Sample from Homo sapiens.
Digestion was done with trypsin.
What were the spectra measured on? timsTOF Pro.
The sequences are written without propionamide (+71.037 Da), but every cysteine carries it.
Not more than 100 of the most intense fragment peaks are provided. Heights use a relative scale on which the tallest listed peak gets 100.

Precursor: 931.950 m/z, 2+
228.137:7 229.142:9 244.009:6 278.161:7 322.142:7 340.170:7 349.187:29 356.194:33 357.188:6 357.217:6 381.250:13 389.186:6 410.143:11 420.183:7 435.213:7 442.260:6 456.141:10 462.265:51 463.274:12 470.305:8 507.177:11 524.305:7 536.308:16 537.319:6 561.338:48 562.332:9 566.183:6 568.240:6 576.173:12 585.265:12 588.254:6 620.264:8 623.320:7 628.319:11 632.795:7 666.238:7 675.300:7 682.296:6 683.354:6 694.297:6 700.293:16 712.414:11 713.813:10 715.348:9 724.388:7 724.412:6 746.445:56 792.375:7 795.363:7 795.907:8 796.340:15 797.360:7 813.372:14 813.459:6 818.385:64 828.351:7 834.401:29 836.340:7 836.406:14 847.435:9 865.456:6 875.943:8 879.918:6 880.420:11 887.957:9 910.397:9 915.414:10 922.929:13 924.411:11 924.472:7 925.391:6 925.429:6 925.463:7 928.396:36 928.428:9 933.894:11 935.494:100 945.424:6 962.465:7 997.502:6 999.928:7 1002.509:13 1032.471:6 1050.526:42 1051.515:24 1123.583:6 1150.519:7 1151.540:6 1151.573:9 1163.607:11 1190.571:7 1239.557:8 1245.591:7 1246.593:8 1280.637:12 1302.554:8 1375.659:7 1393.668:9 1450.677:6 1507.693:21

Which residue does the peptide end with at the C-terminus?
Arginine, symbol R.

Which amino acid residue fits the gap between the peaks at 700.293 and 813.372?
Between the peaks lies a gap of 113.079, matching leucine or isoleucine (L/I), for which the residue mass is 113.084.

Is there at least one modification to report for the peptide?
None to report.

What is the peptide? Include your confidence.
NLQGGDDLDPNYVLSSR (very strong, 99%)

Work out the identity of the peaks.
228.14 b2; 349.19 y3; 356.19 b3; 462.27 y4; 561.34 y5; 568.24 b6-NH3; 585.27 b6; 700.29 b7; 724.39 y6; 795.36 b8-H2O; 796.34 b8-NH3; 813.37 b8; 818.39 y15^2; 910.40 b9-H2O; 922.93 p-H2O^2; 928.40 b9; 935.49 y8; 1050.53 y9; 1163.61 y10; 1302.55 b12; 1375.66 y12-H2O; 1393.67 y12; 1450.68 y13; 1507.69 y14

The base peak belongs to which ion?
The peak at m/z 935.494 belongs to y8, i.e. the last 8 residues (PNYVLSSR), charge 1+.

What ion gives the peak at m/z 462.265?
Peak at m/z 462.265, assigned y4: the last 4 residues (LSSR), charge 1+.